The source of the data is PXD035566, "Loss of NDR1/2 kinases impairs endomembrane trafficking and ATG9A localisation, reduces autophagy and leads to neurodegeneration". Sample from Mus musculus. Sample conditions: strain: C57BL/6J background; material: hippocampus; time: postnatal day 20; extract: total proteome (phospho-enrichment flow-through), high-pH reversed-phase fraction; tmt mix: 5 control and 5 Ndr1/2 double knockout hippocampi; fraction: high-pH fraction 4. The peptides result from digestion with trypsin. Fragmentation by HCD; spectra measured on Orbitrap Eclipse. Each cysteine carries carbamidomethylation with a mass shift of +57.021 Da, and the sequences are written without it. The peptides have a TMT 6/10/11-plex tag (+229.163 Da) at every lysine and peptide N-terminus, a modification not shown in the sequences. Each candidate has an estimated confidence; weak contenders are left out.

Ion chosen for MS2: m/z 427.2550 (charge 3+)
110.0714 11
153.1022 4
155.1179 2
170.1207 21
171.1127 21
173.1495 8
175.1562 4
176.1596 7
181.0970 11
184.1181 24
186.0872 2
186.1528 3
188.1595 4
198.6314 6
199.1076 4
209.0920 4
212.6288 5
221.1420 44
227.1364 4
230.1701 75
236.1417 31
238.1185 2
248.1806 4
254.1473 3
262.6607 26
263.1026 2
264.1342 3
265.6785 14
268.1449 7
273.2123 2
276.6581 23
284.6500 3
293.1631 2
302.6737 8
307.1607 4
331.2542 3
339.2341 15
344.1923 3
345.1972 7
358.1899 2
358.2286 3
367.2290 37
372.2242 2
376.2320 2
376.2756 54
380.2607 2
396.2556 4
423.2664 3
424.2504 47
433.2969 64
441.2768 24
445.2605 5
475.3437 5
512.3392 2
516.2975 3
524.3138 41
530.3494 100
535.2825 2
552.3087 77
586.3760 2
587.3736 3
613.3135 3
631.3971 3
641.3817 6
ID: HGQPTPGK, 99%
Modified residues: only the fixed ones | Share of listed intensity explained: 70% | Cleavages seen: 7 of 7 | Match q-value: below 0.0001 | Measured neutral mass: 1278.743 Da
Annotation:
ion	m/z
imm H	110.07
int PT-28	171.11
int PT-18	181.10
b(1)^2	184.12
int GQ	186.09
int PT	199.11
b(2)^2	212.63
intact tag	230.17
y(3)^2	265.68
b(3)-17^2	268.14
b(3)^2	276.66
a(1)	339.23
b(1)	367.23
y(1)	376.28
a(2)	396.26
b(2)	424.25
y(2)	433.30
y(3)-18	512.34
a(3)	524.31
y(3)	530.35
b(3)-17	535.28
b(3)	552.31
y(4)	631.40